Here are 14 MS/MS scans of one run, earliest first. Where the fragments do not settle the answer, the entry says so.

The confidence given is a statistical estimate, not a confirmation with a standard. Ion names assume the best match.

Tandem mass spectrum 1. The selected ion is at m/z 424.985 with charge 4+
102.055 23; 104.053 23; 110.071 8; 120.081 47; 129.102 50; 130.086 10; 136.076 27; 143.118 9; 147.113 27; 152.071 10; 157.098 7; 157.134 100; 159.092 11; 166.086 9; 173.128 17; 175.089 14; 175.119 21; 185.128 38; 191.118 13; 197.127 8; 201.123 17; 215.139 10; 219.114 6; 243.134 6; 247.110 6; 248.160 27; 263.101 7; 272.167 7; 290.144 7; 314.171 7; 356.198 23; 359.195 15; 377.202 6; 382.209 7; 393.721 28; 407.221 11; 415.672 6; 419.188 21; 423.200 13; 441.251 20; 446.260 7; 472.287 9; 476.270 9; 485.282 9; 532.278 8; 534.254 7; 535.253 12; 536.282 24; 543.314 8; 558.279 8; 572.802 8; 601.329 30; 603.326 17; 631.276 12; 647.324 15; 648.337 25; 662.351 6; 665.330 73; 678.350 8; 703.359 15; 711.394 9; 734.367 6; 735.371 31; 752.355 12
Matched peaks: [(102.06, "Imm-E"), (136.08, "Imm-Y"), (175.12, "y1"), (272.17, "y2"), (356.20, "y6 2+"), (441.25, "y8 2+"), (703.36, "b7"), (711.39, "y6")]
Proposed peptide: AYRPAGSIAVPGERPR, 55%

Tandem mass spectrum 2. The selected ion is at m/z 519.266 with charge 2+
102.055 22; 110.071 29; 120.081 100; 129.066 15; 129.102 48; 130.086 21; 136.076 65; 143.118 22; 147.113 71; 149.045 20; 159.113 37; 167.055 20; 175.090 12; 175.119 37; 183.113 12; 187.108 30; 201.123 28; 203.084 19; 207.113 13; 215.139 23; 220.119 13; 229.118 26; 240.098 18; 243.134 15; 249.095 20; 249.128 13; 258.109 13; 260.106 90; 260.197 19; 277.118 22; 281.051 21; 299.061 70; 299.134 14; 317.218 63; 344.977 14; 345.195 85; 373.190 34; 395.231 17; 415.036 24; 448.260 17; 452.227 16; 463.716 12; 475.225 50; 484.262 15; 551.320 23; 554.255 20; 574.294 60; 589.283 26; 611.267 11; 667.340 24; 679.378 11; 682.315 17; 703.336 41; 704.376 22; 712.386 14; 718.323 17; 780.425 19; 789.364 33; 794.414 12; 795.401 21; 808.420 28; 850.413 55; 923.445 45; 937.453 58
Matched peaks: [(102.06, "Imm-E"), (120.08, "Imm-F"), (129.10, "y1-H2O"), (130.09, "y1-NH3"), (147.11, "y1"), (201.12, "a2"), (229.12, "b2"), (395.23, "y3"), (551.32, "y5"), (679.38, "y6"), (808.42, "y7"), (923.45, "y8")]
Proposed peptide: LDEQGVTFK selected as M+1, 90%

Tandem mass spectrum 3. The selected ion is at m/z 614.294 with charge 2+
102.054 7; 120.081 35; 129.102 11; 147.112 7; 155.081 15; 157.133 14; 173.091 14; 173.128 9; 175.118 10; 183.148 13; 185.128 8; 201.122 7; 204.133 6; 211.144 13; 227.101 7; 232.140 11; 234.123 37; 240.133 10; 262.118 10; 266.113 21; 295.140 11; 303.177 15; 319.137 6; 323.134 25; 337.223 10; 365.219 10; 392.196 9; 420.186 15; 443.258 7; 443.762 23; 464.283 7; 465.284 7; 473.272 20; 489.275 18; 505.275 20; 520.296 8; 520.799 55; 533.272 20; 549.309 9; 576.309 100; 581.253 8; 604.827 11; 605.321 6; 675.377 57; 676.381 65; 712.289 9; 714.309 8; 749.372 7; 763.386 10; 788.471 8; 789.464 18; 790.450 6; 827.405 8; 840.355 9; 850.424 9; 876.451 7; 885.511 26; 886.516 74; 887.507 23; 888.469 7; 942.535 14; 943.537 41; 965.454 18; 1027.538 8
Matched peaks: [(102.05, "Imm-E"), (120.08, "Imm-F"), (129.10, "y1-H2O"), (147.11, "y1"), (204.13, "y2"), (234.12, "a2"), (262.12, "b2"), (473.27, "y5"), (749.37, "y7"), (850.42, "y8"), (965.45, "y9")]
Proposed peptide: NFDTFEPATGK selected as M+1, 75%

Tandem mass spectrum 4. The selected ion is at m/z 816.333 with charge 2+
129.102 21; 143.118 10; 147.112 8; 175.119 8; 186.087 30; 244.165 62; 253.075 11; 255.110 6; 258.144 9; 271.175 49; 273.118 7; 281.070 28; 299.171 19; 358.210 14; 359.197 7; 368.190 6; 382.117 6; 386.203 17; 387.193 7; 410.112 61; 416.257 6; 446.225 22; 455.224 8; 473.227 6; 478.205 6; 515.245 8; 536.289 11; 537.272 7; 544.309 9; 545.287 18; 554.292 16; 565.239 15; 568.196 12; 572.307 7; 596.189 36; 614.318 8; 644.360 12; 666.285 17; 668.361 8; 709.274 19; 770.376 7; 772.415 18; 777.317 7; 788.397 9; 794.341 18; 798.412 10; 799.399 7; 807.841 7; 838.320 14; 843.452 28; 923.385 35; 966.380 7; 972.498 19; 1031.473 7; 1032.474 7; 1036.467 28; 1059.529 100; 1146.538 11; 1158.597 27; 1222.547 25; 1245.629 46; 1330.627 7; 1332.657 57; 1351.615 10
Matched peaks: [(129.10, "y1-H2O"), (147.11, "y1"), (253.08, "a2"), (281.07, "b2"), (382.12, "a3"), (410.11, "b3"), (478.21, "y4"), (565.24, "y5"), (568.20, "a4"), (596.19, "b4"), (666.29, "y6"), (709.27, "b5"), (777.32, "y7-NH3"), (794.34, "y7"), (838.32, "b6"), (923.39, "y8"), (966.38, "b7"), (1036.47, "y9"), (1222.55, "y10")]
Proposed peptide: C[+39.9949]HEWLEQTSGC[+57.0215]NK, 75%

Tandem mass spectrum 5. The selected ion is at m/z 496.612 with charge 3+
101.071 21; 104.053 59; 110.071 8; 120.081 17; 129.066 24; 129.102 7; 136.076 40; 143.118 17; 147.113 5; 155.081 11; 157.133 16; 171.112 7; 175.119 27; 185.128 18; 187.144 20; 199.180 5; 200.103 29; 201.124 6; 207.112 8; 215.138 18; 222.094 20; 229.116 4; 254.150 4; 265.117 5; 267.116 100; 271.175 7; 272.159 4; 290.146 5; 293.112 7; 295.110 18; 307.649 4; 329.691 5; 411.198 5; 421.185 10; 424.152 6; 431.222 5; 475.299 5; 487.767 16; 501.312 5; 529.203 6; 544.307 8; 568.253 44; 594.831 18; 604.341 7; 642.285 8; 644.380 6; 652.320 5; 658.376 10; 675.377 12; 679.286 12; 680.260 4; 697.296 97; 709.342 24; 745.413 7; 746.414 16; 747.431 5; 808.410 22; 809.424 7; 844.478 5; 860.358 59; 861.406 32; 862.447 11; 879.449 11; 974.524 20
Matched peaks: [(101.07, "a2"), (129.07, "b2"), (175.12, "y1"), (200.10, "b3"), (254.15, "internal-AVT-H2O"), (272.16, "internal-AVT"), (431.22, "y8 2+"), (475.30, "y4"), (487.77, "y9 2+"), (544.31, "y10 2+"), (594.83, "y11 2+"), (604.34, "y5"), (675.38, "y6"), (746.41, "y7"), (974.52, "y9")]
Proposed peptide: GAAVTLLDAAETAKR selected as M+1, 99%

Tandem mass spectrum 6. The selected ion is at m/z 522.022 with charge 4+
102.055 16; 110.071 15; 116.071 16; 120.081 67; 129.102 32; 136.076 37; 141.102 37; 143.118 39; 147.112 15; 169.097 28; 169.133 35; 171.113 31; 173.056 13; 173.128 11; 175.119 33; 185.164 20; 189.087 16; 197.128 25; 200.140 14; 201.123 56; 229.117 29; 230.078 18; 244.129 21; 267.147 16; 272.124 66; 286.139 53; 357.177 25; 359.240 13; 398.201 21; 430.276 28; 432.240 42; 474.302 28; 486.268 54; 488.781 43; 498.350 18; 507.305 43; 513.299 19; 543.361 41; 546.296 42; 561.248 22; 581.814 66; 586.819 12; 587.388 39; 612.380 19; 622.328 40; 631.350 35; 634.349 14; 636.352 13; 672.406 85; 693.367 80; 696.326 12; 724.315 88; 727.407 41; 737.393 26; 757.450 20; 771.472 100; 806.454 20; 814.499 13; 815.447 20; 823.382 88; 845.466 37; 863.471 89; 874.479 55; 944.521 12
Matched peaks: [(102.06, "Imm-E"), (120.08, "Imm-F"), (129.10, "y1-H2O"), (136.08, "Imm-Y"), (143.12, "internal-VA-CO"), (147.11, "y1"), (171.11, "internal-VA"), (189.09, "b2"), (201.12, "internal-DI-CO"), (229.12, "internal-DI"), (244.13, "internal-KD"), (272.12, "b5-H2O 2+"), (286.14, "internal-VAD"), (357.18, "internal-ADIG"), (432.24, "y8 2+"), (488.78, "y9 2+"), (507.31, "y4"), (546.30, "y10 2+"), (561.25, "b5"), (581.81, "y11 2+"), (622.33, "y5"), (631.35, "y12 2+"), (693.37, "y6"), (724.32, "b6"), (806.45, "y7"), (823.38, "b7"), (845.47, "y8-H2O"), (863.47, "y8")]
Proposed peptide: STEKDYVVADIGLADFGRK selected as M+1, 99%

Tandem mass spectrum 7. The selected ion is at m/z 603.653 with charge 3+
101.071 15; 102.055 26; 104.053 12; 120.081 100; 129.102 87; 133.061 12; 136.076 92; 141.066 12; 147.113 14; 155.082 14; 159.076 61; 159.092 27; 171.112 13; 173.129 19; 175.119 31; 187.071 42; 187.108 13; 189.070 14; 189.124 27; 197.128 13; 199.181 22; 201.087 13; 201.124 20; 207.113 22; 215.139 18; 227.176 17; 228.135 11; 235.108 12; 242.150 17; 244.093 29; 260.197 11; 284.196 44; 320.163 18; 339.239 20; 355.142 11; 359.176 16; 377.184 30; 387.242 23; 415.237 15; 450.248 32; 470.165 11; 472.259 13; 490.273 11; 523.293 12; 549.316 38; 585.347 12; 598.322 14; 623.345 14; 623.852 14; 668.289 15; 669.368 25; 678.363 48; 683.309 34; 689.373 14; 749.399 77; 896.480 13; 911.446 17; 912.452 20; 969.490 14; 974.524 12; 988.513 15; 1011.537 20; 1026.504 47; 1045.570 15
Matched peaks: [(101.07, "Imm-Q"), (102.06, "Imm-E"), (120.08, "Imm-F"), (136.08, "Imm-Y"), (175.12, "y1"), (228.14, "internal-GVA"), (242.15, "b2"), (450.25, "y3"), (549.32, "y4"), (598.32, "b6"), (669.37, "b7"), (678.36, "y5"), (749.40, "y6"), (896.48, "b10"), (912.45, "y7"), (969.49, "y8"), (1026.50, "y9")]
Proposed peptide: IQEGVAALGGYAEVFQR selected as M+1, 99%

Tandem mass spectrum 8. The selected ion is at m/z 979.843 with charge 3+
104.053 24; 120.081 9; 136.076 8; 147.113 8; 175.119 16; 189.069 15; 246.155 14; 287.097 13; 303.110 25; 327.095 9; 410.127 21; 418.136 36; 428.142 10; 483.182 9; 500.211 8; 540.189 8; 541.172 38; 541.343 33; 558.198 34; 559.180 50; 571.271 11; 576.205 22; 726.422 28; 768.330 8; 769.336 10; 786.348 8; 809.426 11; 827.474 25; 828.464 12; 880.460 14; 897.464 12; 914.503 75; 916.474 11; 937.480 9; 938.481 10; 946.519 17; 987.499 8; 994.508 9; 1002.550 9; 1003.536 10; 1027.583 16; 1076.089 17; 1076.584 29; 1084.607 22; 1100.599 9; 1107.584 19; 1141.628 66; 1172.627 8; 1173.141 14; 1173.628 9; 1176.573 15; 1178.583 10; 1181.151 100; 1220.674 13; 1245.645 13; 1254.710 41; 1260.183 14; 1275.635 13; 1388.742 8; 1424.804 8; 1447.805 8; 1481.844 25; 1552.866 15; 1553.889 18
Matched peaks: [(104.05, "Imm-M"), (120.08, "Imm-F"), (175.12, "y1"), (189.07, "b2"), (246.16, "y2"), (287.10, "internal-GND"), (303.11, "b3"), (418.14, "b4"), (541.34, "y5"), (558.20, "b6-H2O"), (559.18, "b6-NH3"), (576.21, "b6"), (726.42, "y7"), (768.33, "b8-H2O"), (769.34, "b8-H2O isotope"), (786.35, "b8"), (827.47, "y8"), (914.50, "y9"), (1002.55, "y21 2+"), (1027.58, "y10"), (1076.09, "y22 2+"), (1076.58, "y22 2+ isotope"), (1084.61, "y11"), (1141.63, "y12"), (1172.63, "y24-NH3 2+"), (1181.15, "y24 2+"), (1254.71, "y13"), (1260.18, "y26 2+"), (1424.80, "y15"), (1481.84, "y16"), (1552.87, "y17")]
Proposed peptide: MGNDGTPIFLSNHAGGILGGISTGQPVVAR selected as M+1, 99%

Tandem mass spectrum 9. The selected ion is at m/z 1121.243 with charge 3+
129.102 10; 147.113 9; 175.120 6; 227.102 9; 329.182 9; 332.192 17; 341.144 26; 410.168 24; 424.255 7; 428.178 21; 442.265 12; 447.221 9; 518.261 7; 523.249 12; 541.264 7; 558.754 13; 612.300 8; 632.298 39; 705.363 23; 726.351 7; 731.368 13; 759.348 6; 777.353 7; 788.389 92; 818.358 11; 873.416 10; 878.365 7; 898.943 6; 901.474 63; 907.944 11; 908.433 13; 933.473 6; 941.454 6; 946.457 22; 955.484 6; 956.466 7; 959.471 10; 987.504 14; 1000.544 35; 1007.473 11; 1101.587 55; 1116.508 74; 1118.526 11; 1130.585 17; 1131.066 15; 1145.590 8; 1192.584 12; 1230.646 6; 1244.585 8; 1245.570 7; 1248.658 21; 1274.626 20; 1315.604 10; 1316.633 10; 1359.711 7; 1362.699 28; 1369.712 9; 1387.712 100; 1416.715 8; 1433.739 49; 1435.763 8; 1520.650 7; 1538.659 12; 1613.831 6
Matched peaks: [(129.10, "y1-H2O"), (147.11, "y1"), (227.10, "internal-PE"), (329.18, "b4"), (332.19, "y3"), (341.14, "internal-PEN"), (424.26, "b5-H2O"), (428.18, "internal-PENS"), (442.27, "b5"), (447.22, "y4"), (518.26, "y5"), (541.26, "internal-PENSI"), (612.30, "internal-PENSIA"), (632.30, "y6"), (731.37, "y7"), (788.39, "y8"), (898.94, "b17-H2O 2+"), (901.47, "y9"), (907.94, "b17 2+"), (955.48, "b18-H2O 2+"), (987.50, "y19 2+"), (1000.54, "y10"), (1101.59, "y11"), (1145.59, "b11"), (1230.65, "y12-H2O"), (1248.66, "y12"), (1274.63, "b12"), (1359.71, "a13"), (1362.70, "y13"), (1369.71, "b13-H2O"), (1387.71, "b13"), (1416.72, "y14-NH3"), (1433.74, "y14")]
Proposed peptide: ASIGIKPEFSDELPENSIANFTVIGVNADGQK selected as M+1, 98%

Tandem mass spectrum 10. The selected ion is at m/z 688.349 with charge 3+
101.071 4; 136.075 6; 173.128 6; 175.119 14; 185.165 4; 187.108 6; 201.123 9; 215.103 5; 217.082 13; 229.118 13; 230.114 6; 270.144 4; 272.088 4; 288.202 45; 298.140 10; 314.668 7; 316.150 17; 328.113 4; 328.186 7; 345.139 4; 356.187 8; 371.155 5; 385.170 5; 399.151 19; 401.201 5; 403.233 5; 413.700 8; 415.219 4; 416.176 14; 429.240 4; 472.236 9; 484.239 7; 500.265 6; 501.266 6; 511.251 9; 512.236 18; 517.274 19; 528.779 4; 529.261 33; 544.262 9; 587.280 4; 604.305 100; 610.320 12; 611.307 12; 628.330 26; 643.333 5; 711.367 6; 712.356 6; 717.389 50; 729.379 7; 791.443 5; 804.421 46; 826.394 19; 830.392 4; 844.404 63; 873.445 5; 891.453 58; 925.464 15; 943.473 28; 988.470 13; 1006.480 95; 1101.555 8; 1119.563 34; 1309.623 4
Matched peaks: [(101.07, "a1"), (173.13, "internal-VT-CO"), (175.12, "y1"), (187.11, "internal-DV-CO"), (201.12, "internal-VT"), (215.10, "internal-DV"), (217.08, "internal-TD"), (229.12, "internal-LD"), (230.11, "b2"), (288.20, "y2"), (298.14, "internal-VTD-H2O"), (316.15, "internal-VTD"), (328.11, "b3-NH3"), (328.19, "internal-DVL"), (345.14, "b3"), (399.15, "b4-NH3"), (401.20, "internal-TDAI"), (403.23, "y3"), (415.22, "internal-VTDV"), (416.18, "b4"), (501.27, "a5"), (511.25, "b5-H2O"), (512.24, "b5-NH3"), (517.27, "y4"), (529.26, "b5"), (587.28, "y5-NH3"), (604.31, "y5"), (610.32, "b6-H2O"), (611.31, "b6-NH3"), (628.33, "b6"), (711.37, "b7-H2O"), (712.36, "b7-NH3"), (717.39, "y6"), (729.38, "b7"), (804.42, "y7"), (826.39, "b8-H2O"), (844.40, "b8"), (873.45, "y8-H2O"), (891.45, "y8"), (925.46, "b9-H2O"), (943.47, "b9"), (988.47, "y9-H2O"), (1006.48, "y9"), (1101.56, "y10-H2O"), (1119.56, "y10")]
Proposed peptide: QTDAIVTDVLDSSISNDLR selected as M+1, 99%

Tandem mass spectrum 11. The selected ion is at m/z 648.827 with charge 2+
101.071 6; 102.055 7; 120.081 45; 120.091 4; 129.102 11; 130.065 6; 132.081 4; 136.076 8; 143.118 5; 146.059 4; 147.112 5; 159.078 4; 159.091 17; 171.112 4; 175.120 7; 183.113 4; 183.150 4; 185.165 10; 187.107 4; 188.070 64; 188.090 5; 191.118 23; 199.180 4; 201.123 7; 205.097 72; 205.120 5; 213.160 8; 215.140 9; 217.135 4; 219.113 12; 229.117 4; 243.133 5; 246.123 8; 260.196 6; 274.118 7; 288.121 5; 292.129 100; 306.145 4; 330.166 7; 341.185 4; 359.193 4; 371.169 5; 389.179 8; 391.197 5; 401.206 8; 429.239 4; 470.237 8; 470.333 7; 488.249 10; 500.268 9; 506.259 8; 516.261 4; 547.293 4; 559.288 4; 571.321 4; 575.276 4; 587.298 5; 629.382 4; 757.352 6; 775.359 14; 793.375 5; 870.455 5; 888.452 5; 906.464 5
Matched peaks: [(102.06, "Imm-E"), (120.08, "Imm-F"), (143.12, "internal-VA-CO"), (159.08, "internal-AS"), (159.09, "Imm-W"), (171.11, "internal-VA"), (183.11, "internal-TV-H2O"), (185.17, "internal-IV-CO"), (187.11, "internal-VS"), (191.12, "a2"), (201.12, "internal-TV"), (205.10, "y1"), (213.16, "internal-IV"), (215.14, "internal-EI-CO"), (219.11, "b2"), (243.13, "internal-EI"), (274.12, "y2-H2O"), (288.12, "internal-ASE"), (292.13, "y2"), (306.15, "b3"), (330.17, "internal-SEI"), (359.19, "internal-STVA"), (389.18, "b4-H2O"), (391.20, "y3"), (488.25, "b5-H2O"), (506.26, "b5"), (559.29, "b6-H2O"), (775.36, "b8-H2O"), (793.38, "b8"), (888.45, "b9-H2O"), (906.46, "b9")]
Proposed peptide: AFSTVASEIVSW, 99%

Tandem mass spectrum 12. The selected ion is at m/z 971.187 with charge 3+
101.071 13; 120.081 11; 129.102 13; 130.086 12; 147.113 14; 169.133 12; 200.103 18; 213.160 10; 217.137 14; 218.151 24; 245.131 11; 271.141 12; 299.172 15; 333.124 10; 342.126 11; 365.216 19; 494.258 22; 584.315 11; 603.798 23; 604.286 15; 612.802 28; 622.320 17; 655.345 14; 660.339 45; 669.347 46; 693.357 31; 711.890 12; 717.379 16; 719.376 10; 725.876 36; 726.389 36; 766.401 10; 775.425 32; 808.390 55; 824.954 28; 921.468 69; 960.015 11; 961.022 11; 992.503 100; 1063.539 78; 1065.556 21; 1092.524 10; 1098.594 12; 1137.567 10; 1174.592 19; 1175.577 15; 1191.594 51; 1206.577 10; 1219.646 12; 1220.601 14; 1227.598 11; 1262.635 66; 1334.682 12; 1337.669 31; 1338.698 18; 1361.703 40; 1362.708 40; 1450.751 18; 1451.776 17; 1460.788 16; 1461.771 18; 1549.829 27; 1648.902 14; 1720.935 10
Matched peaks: [(101.07, "Imm-Q"), (120.08, "Imm-F"), (129.10, "y1-H2O"), (130.09, "y1-NH3"), (147.11, "y1"), (200.10, "internal-AQ"), (213.16, "internal-LV"), (218.15, "y2"), (271.14, "internal-AQA"), (299.17, "internal-VAQ"), (365.22, "y3"), (494.26, "y4"), (584.32, "b5"), (603.80, "b11-H2O 2+"), (604.29, "b11-NH3 2+"), (612.80, "b11 2+"), (622.32, "y5"), (660.34, "b12-H2O 2+"), (669.35, "b12 2+"), (693.36, "y6"), (717.38, "b13-NH3 2+"), (725.88, "b13 2+"), (766.40, "b14-H2O 2+"), (775.43, "b14 2+"), (808.39, "y7"), (824.95, "b15 2+"), (921.47, "y8"), (960.02, "b18 2+"), (992.50, "y9"), (1063.54, "y10"), (1137.57, "b10"), (1174.59, "y11-NH3"), (1191.59, "y11"), (1206.58, "b11-H2O"), (1262.64, "y12"), (1334.68, "y25 2+"), (1337.67, "b12"), (1338.70, "b25-NH3 2+"), (1361.70, "y13"), (1362.71, "y13 isotope"), (1450.75, "b13"), (1460.79, "y14"), (1549.83, "b14"), (1648.90, "b15")]
Proposed peptide: LEGQRPNNVESLLVVAQAALDAQEFAK selected as M+1, 99%

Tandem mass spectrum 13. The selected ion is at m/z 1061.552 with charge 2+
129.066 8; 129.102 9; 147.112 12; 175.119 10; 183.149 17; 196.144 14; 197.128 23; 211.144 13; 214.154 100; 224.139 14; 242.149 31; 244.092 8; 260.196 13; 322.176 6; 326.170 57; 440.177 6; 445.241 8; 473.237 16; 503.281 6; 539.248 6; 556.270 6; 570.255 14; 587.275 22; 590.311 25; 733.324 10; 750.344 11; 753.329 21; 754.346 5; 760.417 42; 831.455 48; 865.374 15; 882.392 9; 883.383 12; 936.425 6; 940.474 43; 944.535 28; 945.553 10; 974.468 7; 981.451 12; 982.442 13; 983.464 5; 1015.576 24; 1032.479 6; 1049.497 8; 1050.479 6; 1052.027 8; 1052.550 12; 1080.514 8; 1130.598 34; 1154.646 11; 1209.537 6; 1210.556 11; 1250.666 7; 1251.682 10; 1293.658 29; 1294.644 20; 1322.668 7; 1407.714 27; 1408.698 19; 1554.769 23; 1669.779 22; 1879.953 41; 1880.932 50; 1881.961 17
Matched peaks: [(129.07, "internal-AG"), (129.10, "y1-H2O"), (147.11, "y1"), (183.15, "internal-IP-CO"), (211.14, "internal-IP"), (214.15, "a2"), (224.14, "b2-H2O"), (242.15, "b2"), (244.09, "internal-NE"), (260.20, "y2"), (322.18, "b3-NH3"), (326.17, "internal-PLD"), (473.24, "internal-PLDF"), (503.28, "y4"), (590.31, "y5"), (750.34, "internal-PLDFNY"), (760.42, "y7"), (831.46, "y8"), (940.47, "y17 2+"), (944.54, "y9"), (974.47, "b8-NH3"), (1015.58, "y10"), (1052.03, "precursor-H2O 2+"), (1130.60, "y11"), (1293.66, "y12"), (1407.71, "y13"), (1554.77, "y14"), (1669.78, "y15"), (1879.95, "y17")]
Proposed peptide: QIPLDFNYDALAGLSNELK selected as M+1, 99%

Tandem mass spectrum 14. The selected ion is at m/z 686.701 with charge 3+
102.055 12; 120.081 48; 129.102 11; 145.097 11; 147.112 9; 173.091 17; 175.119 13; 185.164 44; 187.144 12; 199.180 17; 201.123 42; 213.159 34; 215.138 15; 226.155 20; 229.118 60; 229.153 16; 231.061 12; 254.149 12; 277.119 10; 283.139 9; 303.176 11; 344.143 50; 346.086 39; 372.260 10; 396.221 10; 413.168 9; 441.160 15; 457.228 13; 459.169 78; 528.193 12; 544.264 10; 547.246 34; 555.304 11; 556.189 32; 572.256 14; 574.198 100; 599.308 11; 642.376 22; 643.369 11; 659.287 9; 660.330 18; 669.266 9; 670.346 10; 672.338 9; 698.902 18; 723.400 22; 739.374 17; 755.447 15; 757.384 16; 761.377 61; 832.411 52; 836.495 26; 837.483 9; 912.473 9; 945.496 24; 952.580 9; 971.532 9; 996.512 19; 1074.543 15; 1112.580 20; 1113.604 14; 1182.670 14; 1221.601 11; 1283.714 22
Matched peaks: [(102.06, "Imm-E"), (120.08, "Imm-F"), (175.12, "y1"), (185.16, "a2"), (213.16, "b2"), (283.14, "internal-PAN"), (303.18, "y2"), (396.22, "internal-PANL"), (547.25, "y4"), (660.33, "y5"), (672.34, "internal-PANLFE"), (723.40, "b7"), (761.38, "y6"), (832.41, "y7"), (836.50, "b8"), (945.50, "y8"), (1074.54, "y9"), (1221.60, "y10")]
Proposed peptide: IVLDPANLFEIATLDEQR selected as M+1, 50%; alternatively IVLDPANLFELATLDEQR selected as M+1, 50%

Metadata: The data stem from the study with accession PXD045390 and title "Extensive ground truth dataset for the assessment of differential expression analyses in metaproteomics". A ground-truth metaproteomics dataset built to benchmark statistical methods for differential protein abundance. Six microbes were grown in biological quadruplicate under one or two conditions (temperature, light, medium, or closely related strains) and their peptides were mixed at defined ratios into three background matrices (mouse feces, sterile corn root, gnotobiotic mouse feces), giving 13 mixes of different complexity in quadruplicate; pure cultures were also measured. For digestion, trypsin was used. Acquired on Orbitrap Exploris 480 with HCD.